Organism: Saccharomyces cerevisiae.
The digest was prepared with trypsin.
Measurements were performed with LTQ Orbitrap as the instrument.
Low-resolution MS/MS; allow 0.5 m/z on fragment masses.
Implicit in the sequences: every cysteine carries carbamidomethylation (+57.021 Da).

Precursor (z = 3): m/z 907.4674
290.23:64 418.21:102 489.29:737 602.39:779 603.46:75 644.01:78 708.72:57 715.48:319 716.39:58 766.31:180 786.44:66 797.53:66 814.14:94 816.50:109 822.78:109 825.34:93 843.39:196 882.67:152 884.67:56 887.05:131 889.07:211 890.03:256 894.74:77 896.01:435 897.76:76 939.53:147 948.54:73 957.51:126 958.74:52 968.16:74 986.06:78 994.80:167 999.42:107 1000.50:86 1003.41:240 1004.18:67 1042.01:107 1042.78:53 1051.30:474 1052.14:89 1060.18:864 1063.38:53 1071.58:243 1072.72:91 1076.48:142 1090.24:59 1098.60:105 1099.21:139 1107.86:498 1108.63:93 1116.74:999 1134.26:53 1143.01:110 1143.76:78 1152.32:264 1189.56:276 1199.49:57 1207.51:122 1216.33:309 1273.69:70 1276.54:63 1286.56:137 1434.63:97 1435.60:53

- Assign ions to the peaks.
  y2	290.23
y3	418.21
y4	489.29
y5	602.39
y5+i	603.46
y12^2	644.01
y6	715.48
y6+i	716.39
y15^2	766.31
y7	786.44
y16-H2O^2 or y23-H2O^3	814.14
b15-H2O^2	816.50
y16^2	822.78
b15^2 or y8-H2O	825.34
y8	843.39
b16^2	882.67
y17^2	887.05
b17^2 or y9-H2O	939.53
b8	948.54
y9	957.51
b18^2	968.16
b19^2	1003.41
b20-H2O^2	1051.30
b20^2	1060.18
y10	1071.58
y10+i	1072.72
b9	1076.48
b21-H2O^2	1107.86
b21^2	1116.74
b22-H2O^2	1143.01
b22^2	1152.32
b10	1189.56
y11	1199.49
b23-H2O^2 or b23-NH3^2	1207.51
b23^2	1216.33
b24^2	1273.69
b11	1276.54
y12	1286.56
b13	1434.63
b13+i	1435.60

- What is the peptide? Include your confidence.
  VYSIDKELQLSSASQNNGAIIAQDR
Probability: 0.99